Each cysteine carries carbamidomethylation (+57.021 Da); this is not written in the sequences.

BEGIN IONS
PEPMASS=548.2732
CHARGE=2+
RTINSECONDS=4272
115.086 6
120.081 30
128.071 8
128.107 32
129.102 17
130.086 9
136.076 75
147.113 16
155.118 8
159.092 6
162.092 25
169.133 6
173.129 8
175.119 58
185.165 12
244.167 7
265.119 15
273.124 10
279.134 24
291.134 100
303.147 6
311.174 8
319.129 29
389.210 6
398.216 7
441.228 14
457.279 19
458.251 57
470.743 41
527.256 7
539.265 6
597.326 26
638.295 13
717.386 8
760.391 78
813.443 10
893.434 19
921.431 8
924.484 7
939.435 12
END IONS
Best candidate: [Delta:H(2)C(2)]-EYYRPWR
Chance of being right: 0.90
Other candidates: -
Share of listed intensity explained: 64% | Bond coverage: 4 of 6 | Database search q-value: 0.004 | Measured neutral mass: 1094.532 Da | Order not shown by the fragments: Y3-R4, P5-W6
Fragment annotation:
* 128.071 = a1+
* 136.076 = immonium Y
* 159.092 = immonium W
* 175.119 = y1+
* 291.134 = a2+
* 319.129 = b2+
* 389.210 = y5++
* 441.228 = y3-NH3+
* 458.251 = y3+
* 470.743 = y6++
* 539.265 = parent-H2O++
* 597.326 = y4-NH3+
* 638.295 = b4+
* 760.391 = y5-NH3+
* 893.434 = a6+
* 921.431 = b6+

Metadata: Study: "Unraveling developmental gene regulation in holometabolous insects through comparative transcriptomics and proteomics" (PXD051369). Source species: Bombyx mori. Recorded for this sample: material: whole animal; time: egg, freshly laid (white); stage: egg. For digestion, trypsin was used. Spectra were recorded on Orbitrap Exploris 480 using HCD fragmentation.